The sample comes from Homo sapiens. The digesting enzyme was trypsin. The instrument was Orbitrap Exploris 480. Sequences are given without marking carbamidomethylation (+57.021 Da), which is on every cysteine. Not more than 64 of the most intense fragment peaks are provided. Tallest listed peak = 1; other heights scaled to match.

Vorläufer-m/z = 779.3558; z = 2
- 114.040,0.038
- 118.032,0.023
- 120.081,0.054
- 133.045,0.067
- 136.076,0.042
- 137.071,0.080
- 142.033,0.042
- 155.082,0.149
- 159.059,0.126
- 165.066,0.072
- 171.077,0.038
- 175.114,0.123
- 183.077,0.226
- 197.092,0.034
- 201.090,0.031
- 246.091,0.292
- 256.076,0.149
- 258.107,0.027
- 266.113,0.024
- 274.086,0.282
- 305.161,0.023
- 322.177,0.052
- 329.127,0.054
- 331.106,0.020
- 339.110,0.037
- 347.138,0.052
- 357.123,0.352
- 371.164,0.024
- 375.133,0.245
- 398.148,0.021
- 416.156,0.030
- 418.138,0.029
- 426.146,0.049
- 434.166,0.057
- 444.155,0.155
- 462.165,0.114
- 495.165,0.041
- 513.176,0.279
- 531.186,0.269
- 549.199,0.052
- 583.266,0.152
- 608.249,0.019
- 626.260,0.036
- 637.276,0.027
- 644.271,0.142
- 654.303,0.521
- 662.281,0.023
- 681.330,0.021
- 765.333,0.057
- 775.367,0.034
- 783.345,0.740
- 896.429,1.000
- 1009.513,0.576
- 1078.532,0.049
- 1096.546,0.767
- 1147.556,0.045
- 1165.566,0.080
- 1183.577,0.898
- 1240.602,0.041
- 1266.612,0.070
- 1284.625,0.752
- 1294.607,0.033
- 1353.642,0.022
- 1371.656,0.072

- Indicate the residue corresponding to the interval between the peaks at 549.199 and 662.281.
  The separation is 113.082, consistent with leucine or isoleucine (L/I) at residue mass 113.084.

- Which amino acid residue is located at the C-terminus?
  R (arginine).

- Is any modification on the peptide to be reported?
  Yes, report an acetaldehyde adduct on the N-terminus.

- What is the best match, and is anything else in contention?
  (+26.02)-CSTSSLLEACTFR, highly likely, 90%

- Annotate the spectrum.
  120.081: imm F, 159.059: a1, 246.091: a2, 256.076: b2-H2O, 274.086: b2, 305.161: y2-NH3, 347.138: a3, 357.123: b3-H2O, 375.133: b3, 444.155: b4-H2O, 462.165: b4, 531.186: b5-H2O, 549.199: b5, 583.266: y4, 637.276: y5-NH3, 644.271: b6-H2O, 654.303: y5, 662.281: b6, 765.333: y6-H2O, 775.367: b7, 783.345: y6, 896.429: y7, 1009.513: y8, 1078.532: y9-H2O, 1096.546: y9, 1165.566: y10-H2O, 1183.577: y10, 1266.612: y11-H2O, 1284.625: y11, 1353.642: y12-H2O, 1371.656: y12

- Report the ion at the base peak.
  The ion y7 accounts for m/z 896.429: the last 7 residues (LEACTFR), charge 1+.

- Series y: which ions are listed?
  y4, y5, y6, y7, y8, y9, y10, y11 and y12.

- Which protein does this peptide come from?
  Serotransferrin (TF, P02787), residues 684 to 696.

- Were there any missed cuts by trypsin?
  Zero.